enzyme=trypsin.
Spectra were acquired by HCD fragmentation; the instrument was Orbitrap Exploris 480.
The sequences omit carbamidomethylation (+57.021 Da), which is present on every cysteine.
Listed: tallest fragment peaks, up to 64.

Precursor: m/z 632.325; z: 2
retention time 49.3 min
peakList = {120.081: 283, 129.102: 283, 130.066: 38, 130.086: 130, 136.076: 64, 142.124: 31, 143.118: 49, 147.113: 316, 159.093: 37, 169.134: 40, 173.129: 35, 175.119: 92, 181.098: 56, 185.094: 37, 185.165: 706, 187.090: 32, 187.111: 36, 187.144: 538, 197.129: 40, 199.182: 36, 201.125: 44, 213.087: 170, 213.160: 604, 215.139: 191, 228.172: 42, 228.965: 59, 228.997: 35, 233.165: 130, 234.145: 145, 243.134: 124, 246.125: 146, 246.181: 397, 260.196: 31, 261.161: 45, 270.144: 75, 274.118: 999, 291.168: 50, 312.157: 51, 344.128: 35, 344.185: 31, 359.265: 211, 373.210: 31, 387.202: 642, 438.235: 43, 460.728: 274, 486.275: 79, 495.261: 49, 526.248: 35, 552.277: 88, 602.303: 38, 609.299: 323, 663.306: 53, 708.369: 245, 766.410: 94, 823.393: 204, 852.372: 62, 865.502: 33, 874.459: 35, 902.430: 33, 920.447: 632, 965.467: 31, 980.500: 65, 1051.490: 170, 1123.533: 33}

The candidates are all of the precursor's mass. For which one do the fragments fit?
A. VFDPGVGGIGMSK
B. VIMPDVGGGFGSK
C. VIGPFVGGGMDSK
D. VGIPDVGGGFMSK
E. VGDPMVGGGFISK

Option B: VIMPDVGGGFGSK. Count of matched b and y ions: 2 for A, 14 for B, 5 for C, 2 for D and 2 for E.

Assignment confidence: 0.99
Fragment annotation:
* 185.165 = a2
* 920.447 = y10
* 213.160 = b2
* 609.299 = y7
* 147.113 = y1
* 129.102 = y1-H2O
* 120.081 = imm F
* 460.728 = y10^2
* 708.369 = y8
* 823.393 = y9
* 1051.490 = y11
* 213.087 = PD internal
* 234.145 = y2
* 130.086 = y1-NH3
* 552.277 = y6
* 312.157 = PDV internal
* 291.168 = y3
* 495.261 = y5
* 438.235 = y4
* 185.094 = PD-CO internal
* 344.128 = MPD internal
* 526.248 = y11^2
* 902.430 = y10-H2O